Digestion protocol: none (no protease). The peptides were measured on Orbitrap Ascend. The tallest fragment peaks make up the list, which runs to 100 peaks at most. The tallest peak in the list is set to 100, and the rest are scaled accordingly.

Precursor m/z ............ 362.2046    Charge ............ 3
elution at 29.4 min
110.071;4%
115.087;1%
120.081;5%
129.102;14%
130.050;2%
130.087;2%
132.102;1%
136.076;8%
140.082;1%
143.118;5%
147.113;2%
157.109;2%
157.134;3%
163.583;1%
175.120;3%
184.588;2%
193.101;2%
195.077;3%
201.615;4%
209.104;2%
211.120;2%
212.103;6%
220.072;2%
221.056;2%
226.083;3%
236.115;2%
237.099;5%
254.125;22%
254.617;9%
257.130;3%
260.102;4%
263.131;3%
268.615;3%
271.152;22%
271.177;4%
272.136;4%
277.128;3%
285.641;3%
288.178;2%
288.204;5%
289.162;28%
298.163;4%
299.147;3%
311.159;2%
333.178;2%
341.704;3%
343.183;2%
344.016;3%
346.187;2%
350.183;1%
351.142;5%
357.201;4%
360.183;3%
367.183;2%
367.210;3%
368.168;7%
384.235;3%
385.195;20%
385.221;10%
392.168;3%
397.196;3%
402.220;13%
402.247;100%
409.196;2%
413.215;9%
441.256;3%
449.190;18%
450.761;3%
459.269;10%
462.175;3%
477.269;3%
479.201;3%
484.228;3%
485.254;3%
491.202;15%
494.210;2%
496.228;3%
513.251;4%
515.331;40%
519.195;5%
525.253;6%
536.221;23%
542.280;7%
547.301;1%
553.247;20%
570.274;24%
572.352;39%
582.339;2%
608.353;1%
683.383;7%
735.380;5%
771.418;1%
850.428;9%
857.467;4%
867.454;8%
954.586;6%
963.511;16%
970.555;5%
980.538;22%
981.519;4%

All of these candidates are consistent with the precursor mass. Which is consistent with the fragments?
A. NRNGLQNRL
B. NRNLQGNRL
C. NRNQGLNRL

Select C (NRNQGLNRL).

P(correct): 99%
Peak assignments:
y1: 132.10
y2: 288.20
y3: 402.25
y4: 515.33
y5: 572.35
y8: 970.56
b2: 271.15
b3: 385.20
b3^2: 193.10
b4: 513.25
b4^2: 257.13
b5: 570.27
b5^2: 285.64
y2-17: 271.18
y3-18: 384.24
y3-17: 385.22
y6-17: 683.38
y8-17^2: 477.27
b2-17: 254.13
b3-18: 367.18
b3-17: 368.17
b3-17^2: 184.59
b4-17: 496.23
b5-17: 553.25
b5-17^2: 277.13
b6-18^2: 333.18
a3: 357.20
a5: 542.28
internal-NQGL: 413.22
internal-GLNR: 441.26